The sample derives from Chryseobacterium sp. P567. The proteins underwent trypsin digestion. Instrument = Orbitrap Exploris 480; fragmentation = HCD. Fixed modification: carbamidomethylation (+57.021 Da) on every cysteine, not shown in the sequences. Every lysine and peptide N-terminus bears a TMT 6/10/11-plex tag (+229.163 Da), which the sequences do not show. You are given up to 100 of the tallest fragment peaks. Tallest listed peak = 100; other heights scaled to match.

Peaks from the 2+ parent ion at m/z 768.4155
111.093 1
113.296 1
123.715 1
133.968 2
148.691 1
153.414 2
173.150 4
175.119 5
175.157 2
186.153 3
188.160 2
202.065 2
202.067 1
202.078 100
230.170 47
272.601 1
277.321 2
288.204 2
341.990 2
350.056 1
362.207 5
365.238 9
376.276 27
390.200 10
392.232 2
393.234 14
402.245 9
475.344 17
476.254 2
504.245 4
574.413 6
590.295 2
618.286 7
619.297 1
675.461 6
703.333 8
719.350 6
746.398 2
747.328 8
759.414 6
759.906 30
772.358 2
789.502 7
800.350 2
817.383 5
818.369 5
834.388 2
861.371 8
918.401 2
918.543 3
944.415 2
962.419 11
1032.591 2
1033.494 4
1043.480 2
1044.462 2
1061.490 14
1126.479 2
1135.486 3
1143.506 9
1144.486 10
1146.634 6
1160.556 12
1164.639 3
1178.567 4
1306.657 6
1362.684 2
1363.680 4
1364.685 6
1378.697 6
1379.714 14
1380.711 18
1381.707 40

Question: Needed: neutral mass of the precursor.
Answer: First m/z − 1.00728, then × 2: 1534.816 Da.

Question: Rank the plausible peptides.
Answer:
#1 CNNENTVVK - 99%

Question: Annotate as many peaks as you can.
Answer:
mz,ion
230.17,tag ion
759.91,precursor-NH3++
376.28,y1
475.34,y2
1061.49,b7
1160.56,b8
962.42,b6
390.20,b1
747.33,b4
861.37,b5
789.50,y5
618.29,b3
675.46,y4
1146.63,y8
759.41,precursor-H2O++
574.41,y3
362.21,a1
1033.49,a7
504.25,b2
918.54,y6
1044.46,b7-NH3
1032.59,y7
944.42,b6-H2O
1043.48,b7-H2O
590.30,a3
476.25,a2

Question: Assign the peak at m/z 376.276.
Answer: m/z 376.276 corresponds to y1, i.e. the last residue (K), charge 1+.

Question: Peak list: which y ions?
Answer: y1, y2, y3, y4, y5, y6, y7 and y8.

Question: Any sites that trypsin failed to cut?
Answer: Count: 0.